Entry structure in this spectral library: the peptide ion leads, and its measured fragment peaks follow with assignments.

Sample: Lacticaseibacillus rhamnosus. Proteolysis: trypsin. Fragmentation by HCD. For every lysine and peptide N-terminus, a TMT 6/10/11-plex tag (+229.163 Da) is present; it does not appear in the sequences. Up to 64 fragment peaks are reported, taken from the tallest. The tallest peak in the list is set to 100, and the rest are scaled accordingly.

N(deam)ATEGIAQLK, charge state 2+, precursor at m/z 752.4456
122.839[9]|136.076[10]|151.657[9]|175.119[76]|175.157[9]
176.160[16]|188.160[9]|191.928[19]|191.940[13]|228.886[21]
228.900[10]|230.170[94] <whole tag>|248.181[17]|250.671[9]|250.692[12]
271.177[12]|273.213[9]|317.204[15] <a_1>|345.197[91] <b_1>|376.277[22] <y_1>
487.311[18]|489.362[14] <y_2>|491.333[21]|491.380[12]|519.260[41]
564.351[13]|617.417[11] <y_3>|618.330[15]|673.867[32]|674.371[33]
688.458[14] <y_4>|689.370[15]|693.391[38]|719.958[14]|743.443[12] <parent-18^2>
746.408[13]|760.403[9]|761.439[13]|767.653[10]|767.755[20]
767.827[10]|780.916[36]|816.437[11] <b_6>|818.953[9]|845.432[28]
845.941[39]|867.988[12]|868.489[21]|874.449[9]|907.491[21]
913.474[9]|927.471[26]|969.514[11]|984.013[11]|1013.028[25]
1040.049[18]|1048.057[10]|1048.548[100]|1159.682[56] <y_9>|1160.702[16]
1345.757[19]|1346.751[51]|1353.661[12]|1404.701[9]
Match confidence: firm, 98%

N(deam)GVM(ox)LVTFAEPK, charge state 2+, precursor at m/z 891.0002
122.823[3]|122.830[4]|122.841[2]|150.145[3]|151.642[4]
175.156[2]|190.349[4]|191.921[7]|228.882[6]|228.897[5]
230.170[26] <whole tag>|248.181[7]|248.612[2]|250.668[7]|317.202[3] <a_1>
345.197[48] <b_1>|345.223[4]|376.277[4] <y_1>|472.326[3]|473.292[10] <a_3>
473.329[57] <y_2>|477.223[3]|487.266[3]|487.311[4]|491.302[8]
501.289[3] <b_3>|529.391[2]|602.374[6] <y_3>|670.431[2]|673.411[5] <y_4>
693.387[3]|697.409[4] <b_5-64>|761.394[9]|767.624[6]|767.724[6]
796.482[9] <b_6-64>|820.478[7] <y_5>|823.964[3]|849.997[5]|858.499[5]
859.001[100] <parent-64^2>|860.474[6] <b_6>|881.994[4] <parent-18^2>|883.491[4]|921.525[9] <y_6>
1020.596[4] <y_7>|1111.465[3]|1115.639[4] <b_9-64>|1133.679[3] <y_8>|1179.628[4] <b_9>
1216.692[4]|1244.679[9] <b_10-64>|1308.675[7] <b_10>|1325.620[6]|1372.805[10] <y_11-64>
1411.264[3]|1427.882[3]|1436.803[5] <y_11>|1487.827[4]|1558.859[4]
1559.860[9]|1622.859[3]|1623.857[4]|1673.272[2]
Match confidence: firm, 99%

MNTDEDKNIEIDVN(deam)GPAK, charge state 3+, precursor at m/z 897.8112
122.825[18]|122.830[16]|122.837[10]|150.407[9]|150.414[9]
151.640[13]|151.648[11]|190.357[14]|190.367[8]|191.916[16]
191.927[25]|228.882[13]|228.897[19]|230.170[31] <whole tag>|250.659[17]
250.674[20]|250.694[11]|283.291[9]|338.414[8]|376.276[11] <y_1>
447.425[8]|470.797[9]|487.303[12]|487.345[18]|491.300[23]
491.346[22]|515.042[8]|518.507[9]|601.388[100] <y_4>|636.021[8]
650.465[9]|681.733[22]|691.325[13] <b_4>|703.854[19] <b_8^2>|716.415[18] <y_5>
757.083[8]|760.398[10] <b_9^2>|760.899[10] <b_9^2 isotope>|761.384[17]|761.469[23]
767.616[17]|767.697[44]|810.914[10]|811.920[10]|815.479[14] <y_6>
824.919[29] <b_10^2>|879.512[10]|891.805[10] <parent-18^3>|892.140[17] <parent-17^3>|935.400[19] <b_6>
938.974[64] <b_12^2>|963.479[9]|1046.022[52] <b_14^2>|1166.598[12]|1258.643[11]
1259.139[18]|1267.135[13]|1267.653[33]|1325.544[20]|1353.605[15]
1635.868[9]|2032.468[18]|2605.421[11]|2611.473[12]
Match confidence: firm, 99%